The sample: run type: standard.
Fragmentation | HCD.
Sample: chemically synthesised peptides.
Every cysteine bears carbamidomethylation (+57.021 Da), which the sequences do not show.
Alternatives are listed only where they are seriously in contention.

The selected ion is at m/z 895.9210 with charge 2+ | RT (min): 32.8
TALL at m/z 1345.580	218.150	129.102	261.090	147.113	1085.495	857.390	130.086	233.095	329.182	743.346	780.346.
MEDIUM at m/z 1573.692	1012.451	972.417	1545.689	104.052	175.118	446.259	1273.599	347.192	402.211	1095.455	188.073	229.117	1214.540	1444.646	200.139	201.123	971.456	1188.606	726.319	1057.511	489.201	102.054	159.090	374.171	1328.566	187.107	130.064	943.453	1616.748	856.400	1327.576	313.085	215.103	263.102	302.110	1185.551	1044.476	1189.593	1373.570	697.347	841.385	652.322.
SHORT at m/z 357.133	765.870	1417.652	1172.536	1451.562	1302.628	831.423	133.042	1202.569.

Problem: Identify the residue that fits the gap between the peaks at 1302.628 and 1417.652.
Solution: The interval measures 115.024 and matches aspartate (D), residue mass 115.027.

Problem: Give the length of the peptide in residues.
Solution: 15 residues in total.

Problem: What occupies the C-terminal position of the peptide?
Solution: Residue: lysine (K).

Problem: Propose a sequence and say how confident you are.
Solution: MELDNPRSTWDVEAK
Posterior probability: 0.99

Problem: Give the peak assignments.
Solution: y1 147.113, y2 218.150, y3 347.192, y4 446.259, y10 1188.606, y11 1302.628, y12 1417.652, y13^2 765.870, b2 261.090, b3 374.171, b4 489.201, b7 856.400, b9 1044.476, b11 1345.580, b12 1444.646, b13 1573.692, y1-H2O 129.102, y1-NH3 130.086, y2-H2O 200.139, y2-NH3 201.123, y3-H2O 329.182, b11-H2O 1327.576, b11-NH3 1328.566, a2 233.095, a13 1545.689, int. DV-CO 187.107, int. DV 215.103, int. LD 229.117, int. PRSTWD 743.346, imm E 102.054, imm M 104.052, imm W 159.090

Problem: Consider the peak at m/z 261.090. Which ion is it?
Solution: The identity of the m/z 261.090 peak is b2: the first 2 residues (ME), charge 1+.

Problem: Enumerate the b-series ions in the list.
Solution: b2, b3, b4, b7, b9, b11, b12 and b13.

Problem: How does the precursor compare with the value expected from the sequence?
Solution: Expected m/z 895.9225; deviation -1.7 ppm.

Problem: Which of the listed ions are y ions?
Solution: y1, y2, y3, y4, y10, y11, y12 and y13.